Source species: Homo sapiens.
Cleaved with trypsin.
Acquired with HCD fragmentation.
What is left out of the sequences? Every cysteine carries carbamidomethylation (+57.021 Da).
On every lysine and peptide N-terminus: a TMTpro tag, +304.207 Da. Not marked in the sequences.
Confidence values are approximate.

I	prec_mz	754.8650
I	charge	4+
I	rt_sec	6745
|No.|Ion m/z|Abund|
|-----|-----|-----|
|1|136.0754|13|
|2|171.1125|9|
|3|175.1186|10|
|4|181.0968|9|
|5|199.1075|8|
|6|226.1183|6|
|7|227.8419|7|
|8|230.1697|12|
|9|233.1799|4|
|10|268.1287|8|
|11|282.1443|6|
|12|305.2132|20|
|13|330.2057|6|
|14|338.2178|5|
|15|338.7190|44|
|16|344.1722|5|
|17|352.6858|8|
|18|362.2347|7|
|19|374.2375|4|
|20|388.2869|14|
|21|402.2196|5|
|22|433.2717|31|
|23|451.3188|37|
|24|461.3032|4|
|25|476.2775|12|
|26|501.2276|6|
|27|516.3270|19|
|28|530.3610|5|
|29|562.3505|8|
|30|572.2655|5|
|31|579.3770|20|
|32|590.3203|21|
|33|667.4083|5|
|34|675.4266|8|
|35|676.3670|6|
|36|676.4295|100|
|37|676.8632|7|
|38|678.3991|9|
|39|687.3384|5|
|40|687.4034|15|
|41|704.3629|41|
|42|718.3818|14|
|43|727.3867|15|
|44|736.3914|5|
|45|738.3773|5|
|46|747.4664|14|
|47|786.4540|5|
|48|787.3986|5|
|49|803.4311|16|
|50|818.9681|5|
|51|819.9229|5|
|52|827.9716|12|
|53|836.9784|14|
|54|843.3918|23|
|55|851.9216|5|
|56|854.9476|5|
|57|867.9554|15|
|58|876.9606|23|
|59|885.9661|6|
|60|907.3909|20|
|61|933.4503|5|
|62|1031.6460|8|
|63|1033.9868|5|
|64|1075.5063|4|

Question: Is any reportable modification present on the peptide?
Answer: Yes; oxidation on M6 and oxidation on M19.

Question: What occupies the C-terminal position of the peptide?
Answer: Residue: arginine (R).

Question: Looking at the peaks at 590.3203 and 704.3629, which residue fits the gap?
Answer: Observed 114.0426, residue mass 114.0429, matched to asparagine (N).

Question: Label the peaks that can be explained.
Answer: imm. Y at 136.08, y1 at 175.12, whole tag at 305.21, b1 at 362.23, b2 at 476.28, b3 at 590.32, int. AYK at 667.41, a4 at 676.37, b4-NH3 at 687.34, b4 at 704.36, y12 2+ at 787.40, b5 at 803.43, y13-CH4SO 2+ at 819.92, y9-CH4SO at 843.39, y13 2+ at 851.92, y9 at 907.39, y14 2+ at 933.45, y16 2+ at 1033.99

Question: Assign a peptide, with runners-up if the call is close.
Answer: GNNNVM(ox)SNYEAYKPSTGAM(ox)GDR
Conf.: confident, 99%
Alternative assignments: none in contention